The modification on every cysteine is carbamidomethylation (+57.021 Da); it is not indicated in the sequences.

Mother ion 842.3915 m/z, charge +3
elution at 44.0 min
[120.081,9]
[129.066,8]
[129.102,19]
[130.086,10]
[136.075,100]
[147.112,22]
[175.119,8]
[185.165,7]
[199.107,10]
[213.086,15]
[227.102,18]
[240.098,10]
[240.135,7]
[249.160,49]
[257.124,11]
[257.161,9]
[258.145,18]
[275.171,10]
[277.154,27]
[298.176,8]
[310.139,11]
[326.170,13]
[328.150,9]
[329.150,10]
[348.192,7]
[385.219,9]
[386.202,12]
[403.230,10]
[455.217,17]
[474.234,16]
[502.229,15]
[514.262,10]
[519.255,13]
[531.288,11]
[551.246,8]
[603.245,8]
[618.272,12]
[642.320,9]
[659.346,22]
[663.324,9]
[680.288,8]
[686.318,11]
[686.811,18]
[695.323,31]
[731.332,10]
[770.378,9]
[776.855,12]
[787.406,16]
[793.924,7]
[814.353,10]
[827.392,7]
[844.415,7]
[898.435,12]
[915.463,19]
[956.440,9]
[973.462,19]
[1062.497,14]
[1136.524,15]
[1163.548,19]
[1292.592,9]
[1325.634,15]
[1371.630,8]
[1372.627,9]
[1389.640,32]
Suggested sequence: YLAGNPDIEYPETM(ox)QQQQQQK
Probability: 0.99
Other contenders: -
Modifications: oxidation on M14 | Molecular formula: C108H165N29O39S | Backbone bonds with an ion: 17 of 20 | Termini: one end was not made by the enzyme
Fragment assignments: {"129.066": "int(AG)", "129.102": "y(1)-H2O", "130.086": "y(1)-NH3", "136.075": "imm. Y", "147.112": "y(1)", "199.107": "int(PE-CO)", "213.086": "int(PD)", "227.102": "int(PE)", "249.160": "a(2)", "257.124": "int(QQ)", "257.161": "y(2)-H2O", "258.145": "y(2)-NH3", "275.171": "y(2)", "277.154": "b(2)", "310.139": "int(PET-H2O)", "326.170": "int(PDI)", "328.150": "int(PET)", "348.192": "b(3)", "385.219": "y(3)-H2O", "386.202": "y(3)-NH3", "403.230": "y(3)", "502.229": "b(5)-NH3", "514.262": "y(4)-NH3", "519.255": "b(5)", "531.288": "y(4)", "603.245": "int(PETM(ox)Q)", "618.272": "int(PDIEY)", "642.320": "y(5)-NH3", "659.346": "y(5)", "663.324": "y(11)-CH4SO++", "686.318": "y(11)-H2O++", "686.811": "y(11)-NH3++", "695.323": "y(11)++", "731.332": "b(7)", "770.378": "y(6)-NH3", "776.855": "y(12)++", "787.406": "y(6)", "827.392": "b(8)-NH3", "844.415": "b(8)", "898.435": "y(7)-NH3", "915.463": "y(7)", "956.440": "b(9)-NH3", "973.462": "b(9)", "1062.497": "y(8)", "1136.524": "b(10)", "1163.548": "y(9)", "1292.592": "y(10)", "1325.634": "y(11)-CH4SO", "1371.630": "y(11)-H2O", "1372.627": "y(11)-H2O M+1", "1389.640": "y(11)"}

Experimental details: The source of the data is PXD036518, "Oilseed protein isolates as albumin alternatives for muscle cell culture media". Sample details: organism: Glycine max; material: soybean protein isolate; extract: alkaline extraction, acid precipitation, soluble at pH 7.2, ultrafiltration 3 kDa. Digestion: trypsin. Acquired on Orbitrap Exploris 480 with HCD.